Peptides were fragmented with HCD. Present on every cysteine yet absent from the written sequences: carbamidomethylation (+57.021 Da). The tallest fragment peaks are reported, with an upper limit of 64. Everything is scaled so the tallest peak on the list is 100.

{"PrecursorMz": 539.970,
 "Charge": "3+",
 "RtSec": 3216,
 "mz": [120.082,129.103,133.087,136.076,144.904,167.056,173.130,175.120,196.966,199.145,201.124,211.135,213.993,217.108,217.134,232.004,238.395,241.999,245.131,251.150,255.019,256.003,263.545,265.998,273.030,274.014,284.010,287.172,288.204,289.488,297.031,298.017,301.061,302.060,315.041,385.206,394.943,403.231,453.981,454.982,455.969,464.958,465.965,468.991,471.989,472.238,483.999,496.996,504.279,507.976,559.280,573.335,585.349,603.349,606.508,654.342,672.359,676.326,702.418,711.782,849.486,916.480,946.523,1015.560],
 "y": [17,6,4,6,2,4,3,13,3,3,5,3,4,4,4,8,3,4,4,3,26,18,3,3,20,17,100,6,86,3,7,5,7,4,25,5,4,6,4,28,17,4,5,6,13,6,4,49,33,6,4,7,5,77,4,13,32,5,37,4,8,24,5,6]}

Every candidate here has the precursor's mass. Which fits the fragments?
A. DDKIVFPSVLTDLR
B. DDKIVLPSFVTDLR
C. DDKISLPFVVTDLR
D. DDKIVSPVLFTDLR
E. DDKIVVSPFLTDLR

Which one? C, DDKISLPFVVTDLR.

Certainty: 99%
Fragment matches: y1 (175.120), y2 (288.204), y3 (403.231), y4 (504.279), y5 (603.349), y6 (702.418), y7 (849.486), b4 (472.238), b5 (559.280), b6 (672.359), b7^2 (385.206), b8 (916.480), b6-18 (654.342), internal IS-28 (173.130), internal VV (199.145), internal IS (201.124), internal PF-28 (217.134), internal PF (245.131), imm F (120.082)